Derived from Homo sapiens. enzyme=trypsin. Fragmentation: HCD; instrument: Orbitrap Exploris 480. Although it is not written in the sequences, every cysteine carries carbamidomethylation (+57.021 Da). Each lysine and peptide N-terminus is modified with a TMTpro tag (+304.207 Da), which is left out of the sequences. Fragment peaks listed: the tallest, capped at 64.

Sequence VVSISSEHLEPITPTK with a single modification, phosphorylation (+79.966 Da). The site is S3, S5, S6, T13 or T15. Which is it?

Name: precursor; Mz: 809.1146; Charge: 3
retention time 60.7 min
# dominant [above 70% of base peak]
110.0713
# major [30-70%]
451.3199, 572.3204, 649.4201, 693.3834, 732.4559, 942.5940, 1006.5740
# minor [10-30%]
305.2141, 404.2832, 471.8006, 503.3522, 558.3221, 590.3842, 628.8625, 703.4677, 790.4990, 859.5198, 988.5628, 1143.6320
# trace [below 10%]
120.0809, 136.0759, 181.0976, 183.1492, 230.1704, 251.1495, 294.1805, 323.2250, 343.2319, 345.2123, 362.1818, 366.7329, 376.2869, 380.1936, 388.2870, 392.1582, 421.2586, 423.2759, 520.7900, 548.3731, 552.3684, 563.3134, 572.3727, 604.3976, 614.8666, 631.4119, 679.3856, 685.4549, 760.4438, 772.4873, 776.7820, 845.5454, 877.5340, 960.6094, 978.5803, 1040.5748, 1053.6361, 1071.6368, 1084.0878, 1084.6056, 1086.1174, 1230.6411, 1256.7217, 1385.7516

Site: T13. Peptide: VVSISSEHLEPIT(ph)PTK. The evidence from y2 at 552.3684 and y3 at 649.4201 fits T13 and not T15. Checked against b8++ at 572.3204, b10++ at 693.3834 and b7 at 1006.5740: T13 fits, no fit for S6. T13 accounts for b8++ at 572.3204, b10++ at 693.3834 and b7 at 1006.5740, which S5 cannot do.

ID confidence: 99%
Labelled peaks: y1 (451.3199), y2 (552.3684), y3 (649.4201), y6 (1040.5748), y6++ (520.7900), b1 (404.2832), b2 (503.3522), b3 (590.3842), b4 (703.4677), b5 (790.4990), b6 (877.5340), b7 (1006.5740), b8 (1143.6320), b8++ (572.3204), b9 (1256.7217), b9++ (628.8625), b10 (1385.7516), b10++ (693.3834), y3-H2O (631.4119), y4-H3PO4 (732.4559), y4-H3PO4++ (366.7329), y5-H3PO4 (845.5454), y5-H3PO4++ (423.2759), y6-H3PO4 (942.5940), y6-H3PO4++ (471.8006), y7-H3PO4 (1071.6368), b3-H2O (572.3727), b4-H2O (685.4549), b5-H2O (772.4873), b6-H2O (859.5198), b7-H2O (988.5628), b8-H2O++ (563.3134), a1 (376.2869), a7 (978.5803), HL internal (251.1495), EHL-H2O internal (362.1818), EHL internal (380.1936), PIT(ph) internal (392.1582), imm(H) (110.0713), cleaved tag (305.2141)